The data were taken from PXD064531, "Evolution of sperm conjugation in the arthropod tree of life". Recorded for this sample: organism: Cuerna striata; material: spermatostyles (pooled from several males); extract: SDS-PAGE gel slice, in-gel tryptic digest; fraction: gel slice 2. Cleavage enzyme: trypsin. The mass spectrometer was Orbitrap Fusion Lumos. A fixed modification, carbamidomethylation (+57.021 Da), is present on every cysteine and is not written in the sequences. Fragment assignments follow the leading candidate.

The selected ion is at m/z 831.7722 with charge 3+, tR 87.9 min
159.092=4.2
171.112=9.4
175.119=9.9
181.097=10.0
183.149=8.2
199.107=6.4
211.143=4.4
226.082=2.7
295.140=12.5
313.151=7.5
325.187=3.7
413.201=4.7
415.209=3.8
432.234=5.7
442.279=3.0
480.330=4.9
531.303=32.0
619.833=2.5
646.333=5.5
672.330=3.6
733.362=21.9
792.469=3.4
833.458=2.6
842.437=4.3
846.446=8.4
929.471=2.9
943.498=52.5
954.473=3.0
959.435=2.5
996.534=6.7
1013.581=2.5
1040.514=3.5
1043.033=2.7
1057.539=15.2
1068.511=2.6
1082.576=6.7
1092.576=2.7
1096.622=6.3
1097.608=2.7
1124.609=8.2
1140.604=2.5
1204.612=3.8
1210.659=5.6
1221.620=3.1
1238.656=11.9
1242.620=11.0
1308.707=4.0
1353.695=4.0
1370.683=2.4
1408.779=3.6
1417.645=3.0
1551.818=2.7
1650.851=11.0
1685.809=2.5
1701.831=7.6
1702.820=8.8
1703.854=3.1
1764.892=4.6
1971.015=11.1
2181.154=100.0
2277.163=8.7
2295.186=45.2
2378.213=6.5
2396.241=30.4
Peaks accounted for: 175.119 = y1; 432.234 = y3; 531.303 = y4; 646.333 = y5; 733.362 = y6; 846.446 = y7; 943.498 = y8; 1057.539 = y9; 1242.620 = y11; 1370.683 = y12; 1701.831 = y15; 929.471 = y16²⁺; 1971.015 = y17; 2181.154 = y19; 2295.186 = y20; 2396.241 = y21; 199.107 = b2; 313.151 = b3; 792.469 = b7; 1308.707 = b12; 415.209 = y3-NH3; 1040.514 = y9-NH3; 1082.576 = y19-NH3²⁺; 2378.213 = y21-H2O; 181.097 = b2-H2O; 295.140 = b3-H2O; 171.112 = a2; 183.149 = internal-PI-CO; 211.143 = internal-PI; 325.187 = internal-NPI; 413.201 = internal-PISD; 480.330 = internal-PILR; 159.092 = W immonium; 1702.820 = y15 13C
Assignment: PTNPILRPAYQGQNPISDVWAR - very strong, 99%
Elemental formula: C112H173N33O32
Calculated mass: 2492.2924 Da
Precursor mass error: +0.9 ppm
Bond coverage: 17 of 21
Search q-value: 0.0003
Observed mass: 2492.295 Da